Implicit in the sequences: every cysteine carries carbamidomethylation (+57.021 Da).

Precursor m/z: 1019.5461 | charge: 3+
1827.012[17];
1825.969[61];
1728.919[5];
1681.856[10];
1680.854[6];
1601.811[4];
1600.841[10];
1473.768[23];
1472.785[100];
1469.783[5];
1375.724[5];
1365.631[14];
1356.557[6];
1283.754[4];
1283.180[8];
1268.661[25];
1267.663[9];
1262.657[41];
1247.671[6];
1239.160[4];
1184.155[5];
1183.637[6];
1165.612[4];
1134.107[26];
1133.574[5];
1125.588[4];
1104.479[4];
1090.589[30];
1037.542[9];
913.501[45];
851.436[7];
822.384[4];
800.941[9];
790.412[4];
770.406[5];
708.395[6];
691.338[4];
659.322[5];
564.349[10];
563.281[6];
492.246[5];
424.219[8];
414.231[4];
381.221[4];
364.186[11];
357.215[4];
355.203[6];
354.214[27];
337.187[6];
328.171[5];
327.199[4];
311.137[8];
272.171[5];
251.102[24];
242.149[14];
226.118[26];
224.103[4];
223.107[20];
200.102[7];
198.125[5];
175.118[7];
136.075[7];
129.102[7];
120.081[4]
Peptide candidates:
#1 SYLQAQVSPGSIPQKPLPQSVMYLATPR (confidence 99%)
Modifications: none
Molecular formula: C138H222N36O40S
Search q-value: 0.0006
Protein match: Peroxisomal acyl-coenzyme A oxidase 2 (Acox2, Q9QXD1)
Location: 454-481
Taxon: Mus musculus
Order taken from the database: S1-Y2, P9-I12, S20-V21, M22-T26
Fragment matches:
1827.012[17] <?>;
1825.969[61] <y16>;
1728.919[5] <y15>;
1681.856[10] <b16>;
1680.854[6] <?>;
1601.811[4] <?>;
1600.841[10] <?>;
1473.768[23] <?>;
1472.785[100] <y13>;
1469.783[5] <?>;
1375.724[5] <y12>;
1365.631[14] <?>;
1356.557[6] <?>;
1283.754[4] <?>;
1283.180[8] <y24²⁺>;
1268.661[25] <?>;
1267.663[9] <?>;
1262.657[41] <y11>;
1247.671[6] <y23²⁺>;
1239.160[4] <y23-NH3²⁺>;
1184.155[5] <?>;
1183.637[6] <y22²⁺>;
1165.612[4] <y10>;
1134.107[26] <y21²⁺>;
1133.574[5] <?>;
1125.588[4] <y21-NH3²⁺>;
1104.479[4] <?>;
1090.589[30] <y20²⁺>;
1037.542[9] <y9>;
913.501[45] <y16²⁺>;
851.436[7] <y7>;
822.384[4] <?>;
800.941[9] <y14²⁺>;
790.412[4] <b7>;
770.406[5] <?>;
708.395[6] <?>;
691.338[4] <b6>;
659.322[5] <?>;
564.349[10] <internal-PQKPL>;
563.281[6] <b5>;
492.246[5] <b4>;
424.219[8] <?>;
414.231[4] <?>;
381.221[4] <?>;
364.186[11] <b3>;
357.215[4] <?>;
355.203[6] <y3-H2O>;
354.214[27] <internal-PQK>;
337.187[6] <?>;
328.171[5] <?>;
327.199[4] <?>;
311.137[8] <?>;
272.171[5] <y2>;
251.102[24] <b2>;
242.149[14] <internal-LQ>;
226.118[26] <internal-PQ>;
224.103[4] <?>;
223.107[20] <a2>;
200.102[7] <internal-QA>;
198.125[5] <?>;
175.118[7] <y1>;
136.075[7] <Y immonium>;
129.102[7] <?>;
120.081[4] <?>

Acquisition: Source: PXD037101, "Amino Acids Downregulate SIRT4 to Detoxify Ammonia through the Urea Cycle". The specimen is from Mus musculus. Sample conditions: material: liver; extract: carbamyl-lysine peptide immunoenrichment. The protease here was trypsin. The fragmentation method was HCD, and the measurements were made on Orbitrap Fusion Lumos.